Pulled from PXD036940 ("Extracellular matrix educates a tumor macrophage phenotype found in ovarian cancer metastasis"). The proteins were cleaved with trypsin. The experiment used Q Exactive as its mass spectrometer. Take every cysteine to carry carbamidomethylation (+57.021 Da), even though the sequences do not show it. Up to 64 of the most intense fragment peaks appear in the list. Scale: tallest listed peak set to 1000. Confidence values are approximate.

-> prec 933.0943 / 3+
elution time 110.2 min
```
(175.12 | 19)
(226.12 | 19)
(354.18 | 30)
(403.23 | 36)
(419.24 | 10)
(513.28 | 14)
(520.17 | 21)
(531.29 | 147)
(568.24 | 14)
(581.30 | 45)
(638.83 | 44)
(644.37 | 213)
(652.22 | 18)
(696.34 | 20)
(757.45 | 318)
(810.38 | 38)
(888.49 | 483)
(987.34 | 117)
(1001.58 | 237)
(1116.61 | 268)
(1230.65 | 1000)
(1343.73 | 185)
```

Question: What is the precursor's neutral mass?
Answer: 2796.261 Da, which is the difference m/z − 1.00728 multiplied by 3.

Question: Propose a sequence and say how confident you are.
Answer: SSM[+15.9949]SENGYDPQQNLNDLMLLQLDR
Confidence in the match: almost certain, 99%

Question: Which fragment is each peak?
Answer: {"y(1)": 175.12, "int PQ": 226.12, "int PQQ": 354.18, "y(3)": 403.23, "y(4)-18": 513.28, "b(5)-18": 520.17, "y(4)": 531.29, "int PQQNL": 581.30, "y(5)": 644.37, "b(6)": 652.22, "y(6)": 757.45, "y(7)": 888.49, "y(8)": 1001.58, "y(9)": 1116.61, "y(10)": 1230.65, "y(11)": 1343.73}

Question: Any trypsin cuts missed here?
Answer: No, none.

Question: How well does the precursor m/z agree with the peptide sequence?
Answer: Using the theoretical m/z of 933.0971, one obtains an error of -3.0 ppm.